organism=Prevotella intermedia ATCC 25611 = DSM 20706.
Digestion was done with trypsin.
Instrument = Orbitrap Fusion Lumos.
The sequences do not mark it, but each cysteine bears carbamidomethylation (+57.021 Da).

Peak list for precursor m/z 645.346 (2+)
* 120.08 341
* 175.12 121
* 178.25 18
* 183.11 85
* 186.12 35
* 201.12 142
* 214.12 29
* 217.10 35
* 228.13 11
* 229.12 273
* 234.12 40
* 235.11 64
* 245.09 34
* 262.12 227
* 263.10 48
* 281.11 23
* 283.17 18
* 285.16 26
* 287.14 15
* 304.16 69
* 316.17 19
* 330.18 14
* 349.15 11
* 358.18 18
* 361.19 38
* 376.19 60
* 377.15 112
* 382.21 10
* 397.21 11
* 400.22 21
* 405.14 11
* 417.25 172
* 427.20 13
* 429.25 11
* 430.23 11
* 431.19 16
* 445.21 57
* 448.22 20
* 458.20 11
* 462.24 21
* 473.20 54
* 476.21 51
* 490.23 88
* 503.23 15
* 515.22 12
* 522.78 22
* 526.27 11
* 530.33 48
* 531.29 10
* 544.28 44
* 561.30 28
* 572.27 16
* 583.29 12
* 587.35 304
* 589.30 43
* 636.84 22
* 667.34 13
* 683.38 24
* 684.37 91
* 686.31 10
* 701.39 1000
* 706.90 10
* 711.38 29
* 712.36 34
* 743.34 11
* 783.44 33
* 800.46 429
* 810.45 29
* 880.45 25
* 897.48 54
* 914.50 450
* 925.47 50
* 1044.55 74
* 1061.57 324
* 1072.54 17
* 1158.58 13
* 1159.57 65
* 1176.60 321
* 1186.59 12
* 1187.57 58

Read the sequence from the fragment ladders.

A precursor at m/z 645.346 with charge 2+ means a neutral mass of 1288.677 Da.

y ladder as read from the C-terminus, with water plus a proton (19.018) as the base:
y1 175.12: +156.10 = R
y2 304.16: +129.04 = E
y3 417.25: +113.09 = L/I
y4 530.33: +113.08 = L/I
y5 587.35: +57.02 = G
y6 701.39: +114.04 = N
y7 800.46: +99.07 = V
y8 914.50: +114.04 = N
y9 1061.57: +147.07 = F
y10 1176.60: +115.03 = D
Difference between MH+ and the last y ion: 113.08 = L/I

For the b series, read from the N-terminus and start from a proton (1.007):
b2 229.12: +228.11 = a gap that fits D + L/I, or E + V, or M + P (order open)
b3 376.19: +147.07 = F
b4 490.23: +114.04 = N
b5 589.30: +99.07 = V

This spectrum was matched to IDFNVNGILER, which has a computed mass of 1288.678 Da. These steps cannot tell L from I.

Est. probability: 99%
Peaks accounted for: 120.08 is imm. F | 175.12 is y(1)+ | 186.12 is int(NV-CO) | 201.12 is a(2)+ | 214.12 is int(NV) | 229.12 is b(2)+ | 234.12 is int(FN-CO) | 235.11 is int(DF-CO) | 262.12 is int(FN) | 263.10 is int(DF) | 285.16 is int(NGI) | 287.14 is y(2)-NH3+ | 304.16 is y(2)+ | 358.18 is b(3)-H2O+ | 361.19 is int(FNV) | 376.19 is b(3)+ | 377.15 is int(DFN) | 400.22 is y(3)-NH3+ | 417.25 is y(3)+ | 462.24 is a(4)+ | 473.20 is b(4)-NH3+ | 476.21 is int(DFNV) | 490.23 is b(4)+ | 522.78 is y(9)-NH3++ | 530.33 is y(4)+ | 531.29 is y(9)++ | 561.30 is a(5)+ | 572.27 is b(5)-NH3+ | 587.35 is y(5)+ | 589.30 is b(5)+ | 683.38 is y(6)-H2O+ | 684.37 is y(6)-NH3+ | 686.31 is b(6)-NH3+ | 701.39 is y(6)+ | 743.34 is b(7)-NH3+ | 783.44 is y(7)-NH3+ | 800.46 is y(7)+ | 897.48 is y(8)-NH3+ | 914.50 is y(8)+ | 1044.55 is y(9)-NH3+ | 1061.57 is y(9)+ | 1158.58 is y(10)-H2O+ | 1159.57 is y(10)-NH3+ | 1176.60 is y(10)+